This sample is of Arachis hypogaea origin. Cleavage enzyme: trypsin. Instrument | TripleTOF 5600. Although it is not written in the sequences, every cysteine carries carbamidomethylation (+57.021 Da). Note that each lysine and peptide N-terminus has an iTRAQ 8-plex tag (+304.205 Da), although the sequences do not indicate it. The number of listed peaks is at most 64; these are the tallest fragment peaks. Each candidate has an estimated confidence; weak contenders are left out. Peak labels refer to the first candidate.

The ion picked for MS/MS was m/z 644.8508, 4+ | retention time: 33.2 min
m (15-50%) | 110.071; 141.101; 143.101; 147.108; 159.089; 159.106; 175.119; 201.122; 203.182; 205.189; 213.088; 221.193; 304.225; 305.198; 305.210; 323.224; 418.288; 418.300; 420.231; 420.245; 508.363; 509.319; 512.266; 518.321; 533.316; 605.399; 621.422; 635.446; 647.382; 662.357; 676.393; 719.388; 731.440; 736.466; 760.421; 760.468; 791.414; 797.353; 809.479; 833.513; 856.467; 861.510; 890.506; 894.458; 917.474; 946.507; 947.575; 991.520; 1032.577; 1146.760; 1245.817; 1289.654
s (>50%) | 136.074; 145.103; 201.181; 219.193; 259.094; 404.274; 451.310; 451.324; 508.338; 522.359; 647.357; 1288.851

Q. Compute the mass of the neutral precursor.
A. M = (m/z − 1.00728) × 4 = 2575.374 Da.

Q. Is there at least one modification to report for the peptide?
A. No, nothing to report.

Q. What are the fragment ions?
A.
451.32: y1 +K
522.36: y2 +A
621.42: y3 +V
736.47: y4 +D
833.51: y5 +P
418.30: b1 +L
662.36: b3 +ED
791.41: b4 +E
991.52: b6 +VT
136.07: Y immonium

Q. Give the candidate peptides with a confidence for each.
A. LEDEVTFYQTVNPDVAK
Estimated probability: 0.99
Other contenders: -

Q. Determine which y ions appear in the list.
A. y1, y2, y3, y4 and y5.

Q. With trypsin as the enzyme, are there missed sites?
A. The peptide contains none.